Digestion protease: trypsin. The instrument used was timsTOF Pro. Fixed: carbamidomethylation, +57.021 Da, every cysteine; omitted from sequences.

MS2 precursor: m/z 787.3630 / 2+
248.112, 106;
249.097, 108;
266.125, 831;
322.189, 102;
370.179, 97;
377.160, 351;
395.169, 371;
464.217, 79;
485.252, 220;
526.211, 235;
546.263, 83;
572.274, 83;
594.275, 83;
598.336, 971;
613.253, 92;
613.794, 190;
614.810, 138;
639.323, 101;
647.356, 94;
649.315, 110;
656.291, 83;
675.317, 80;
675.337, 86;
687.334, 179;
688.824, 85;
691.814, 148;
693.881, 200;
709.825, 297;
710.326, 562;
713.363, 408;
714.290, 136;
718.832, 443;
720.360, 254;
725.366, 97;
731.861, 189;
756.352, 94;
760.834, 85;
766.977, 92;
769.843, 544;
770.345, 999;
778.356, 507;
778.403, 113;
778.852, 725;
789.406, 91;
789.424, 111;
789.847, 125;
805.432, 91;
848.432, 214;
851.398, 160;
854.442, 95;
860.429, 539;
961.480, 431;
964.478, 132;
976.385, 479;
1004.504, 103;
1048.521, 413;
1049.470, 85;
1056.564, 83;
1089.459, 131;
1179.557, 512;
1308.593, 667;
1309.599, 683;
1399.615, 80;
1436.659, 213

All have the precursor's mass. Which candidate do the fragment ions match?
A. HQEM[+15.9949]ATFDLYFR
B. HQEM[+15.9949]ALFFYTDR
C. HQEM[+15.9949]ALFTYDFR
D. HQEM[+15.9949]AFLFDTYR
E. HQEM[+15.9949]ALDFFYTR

Choose A, HQEM[+15.9949]ATFDLYFR.

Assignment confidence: 99%
Peak labels: 322.189 is y2; 485.252 is y3; 598.336 is y4; 713.363 is y5; 860.429 is y6; 961.480 is y7; 1179.557 is y9; 1308.593 is y10; 1436.659 is y11; 718.832 is y11^2; 266.125 is b2; 395.169 is b3; 714.290 is b6; 976.385 is b8; 1089.459 is b9; 1399.615 is b11; 709.825 is y11-18^2; 710.326 is y11-17^2; 248.112 is b2-18; 249.097 is b2-17; 377.160 is b3-18; 778.356 is parent-18^2; 778.852 is parent-17^2; 1309.599 is y10 13C